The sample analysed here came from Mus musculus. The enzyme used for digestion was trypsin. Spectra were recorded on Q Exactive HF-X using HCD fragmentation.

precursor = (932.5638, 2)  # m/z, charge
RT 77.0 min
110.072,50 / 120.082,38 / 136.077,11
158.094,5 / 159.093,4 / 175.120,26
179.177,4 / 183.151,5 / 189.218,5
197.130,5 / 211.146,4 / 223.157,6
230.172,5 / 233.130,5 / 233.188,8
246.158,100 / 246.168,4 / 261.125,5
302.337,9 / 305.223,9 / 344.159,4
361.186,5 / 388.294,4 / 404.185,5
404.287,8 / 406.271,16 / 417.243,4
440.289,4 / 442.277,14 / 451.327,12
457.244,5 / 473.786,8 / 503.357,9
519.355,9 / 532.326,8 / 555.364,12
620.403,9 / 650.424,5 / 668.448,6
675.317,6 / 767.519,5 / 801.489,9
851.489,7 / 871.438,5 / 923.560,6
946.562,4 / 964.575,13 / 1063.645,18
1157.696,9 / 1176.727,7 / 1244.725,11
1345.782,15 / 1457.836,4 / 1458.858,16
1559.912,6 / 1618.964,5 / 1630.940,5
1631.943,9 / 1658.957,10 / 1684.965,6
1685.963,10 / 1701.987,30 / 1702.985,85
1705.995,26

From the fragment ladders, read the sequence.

Precursor record: m/z 932.5638 | charge 2+ | neutral mass 1863.113 Da.

y ladder, read from the C-terminal end, beginning with water plus a proton (19.018):
y1 175.120: +156.102 = R
y2 246.158: +71.038 = A
y3 361.186: +115.028 = D
y 801.489: +440.303 = a gap (residues unknown)
y 1157.696: +356.207 = a gap (residues unknown)
y 1244.725: +87.029 = S
y 1345.782: +101.057 = T
y 1458.858: +113.076 = L/I
Difference between MH+ and the last y ion: 405.26 = T with the terminal +304.21

b ladder, read from the N-terminal end, beginning with a proton (1.007):
b1 406.271: +405.264 = T with the terminal +304.21
b2 519.355: +113.084 = L/I
b3 620.403: +101.048 = T
b 851.489: +231.086 = a mass that would fit C + Q
b 964.575: +113.086 = L/I
b 1063.645: +99.070 = V
b 1176.727: +113.082 = L/I
b 1618.964: +442.237 = a gap (residues unknown)
Final b -> MH+ less water: 227.15 = a mass that would fit A + R, or L/I + N, or Q + V

b 851.489 plus y 1157.696 differs from the neutral mass plus two protons by 144.06 = a mass that would fit G + S
b 1176.727 plus y 361.186 differs from the neutral mass plus two protons by 327.21 = a gap (residues unknown)

Together the steps give (+304.21)-TLTS[144.06 Da]LVL[327.21 Da]DAR, with each open stretch written as its mass. Any L could be I.

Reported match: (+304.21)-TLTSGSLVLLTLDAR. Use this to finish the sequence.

GS weighs 144.053, for the gap of 144.06.
LTL weighs 327.216, for the gap of 327.21.
Peptide mass: 1863.100 Da (calculated).

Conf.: confident
Ion assignments: 246.158: y2, 175.120: y1, 1063.645: b8, 406.271: b1, 1458.858: y14, 1345.782: y13, 442.277: y8-NH3++, 964.575: b7, 1244.725: y12, 1157.696: y11, 620.403: b3, 519.355: b2, 801.489: y7, 1176.727: b9, 851.489: b6, 923.560: precursor-H2O++, 361.186: y3, 158.094: y1-NH3, 1618.964: b13, 457.244: y4-NH3, 946.562: b7-H2O, 344.159: y3-NH3